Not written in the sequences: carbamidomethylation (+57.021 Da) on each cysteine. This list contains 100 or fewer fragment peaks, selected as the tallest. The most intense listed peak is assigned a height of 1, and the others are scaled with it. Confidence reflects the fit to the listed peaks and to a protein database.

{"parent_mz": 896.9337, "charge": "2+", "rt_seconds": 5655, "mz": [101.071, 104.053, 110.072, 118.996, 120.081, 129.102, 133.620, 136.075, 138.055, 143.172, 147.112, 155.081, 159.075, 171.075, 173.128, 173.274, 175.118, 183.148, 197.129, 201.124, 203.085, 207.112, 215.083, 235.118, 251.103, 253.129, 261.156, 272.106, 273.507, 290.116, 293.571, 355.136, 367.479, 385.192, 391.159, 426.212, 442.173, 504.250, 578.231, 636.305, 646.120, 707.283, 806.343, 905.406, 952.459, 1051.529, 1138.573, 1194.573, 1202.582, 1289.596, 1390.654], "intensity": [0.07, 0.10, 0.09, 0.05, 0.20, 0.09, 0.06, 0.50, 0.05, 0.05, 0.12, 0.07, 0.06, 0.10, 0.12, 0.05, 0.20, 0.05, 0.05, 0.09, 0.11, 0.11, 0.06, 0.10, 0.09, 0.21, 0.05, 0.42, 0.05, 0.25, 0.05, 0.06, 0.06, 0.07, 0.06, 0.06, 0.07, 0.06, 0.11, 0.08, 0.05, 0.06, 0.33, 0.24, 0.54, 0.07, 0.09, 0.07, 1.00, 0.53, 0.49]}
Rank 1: MASITSPSLVVECGGER
Confidence in the match: 99%
Modified residues: only the fixed ones | Calculated mass: 1791.8495 Da | Precursor error: +1.9 ppm | Explained intensity: 56% | Source protein: Myoferlin (MYOF, Q9NZM1) | Cleavage: one end was not made by the enzyme | Order not fixed by the main ion series: M1-A2, P7-L9, C13-E16
Peak labels: 104.053 (imm M) | 159.075 (internal-AS) | 173.128 (internal-SI-CO) | 175.118 (y1) | 201.124 (internal-SI) | 203.085 (b2) | 272.106 (b3-H2O) | 290.116 (b3) | 385.192 (b4-H2O) | 504.250 (b5) | 578.231 (y5) | 636.305 (y12-H2O++) | 707.283 (y6) | 806.343 (y7) | 905.406 (y8) | 1202.582 (y11) | 1289.596 (y12) | 1390.654 (y13)

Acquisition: Species: Homo sapiens. Sample details: material: tumor tissue; clinical group: papillary craniopharyngioma. Peptides were produced with trypsin as the protease. The instrument was Q Exactive Plus, and the fragmentation method was HCD.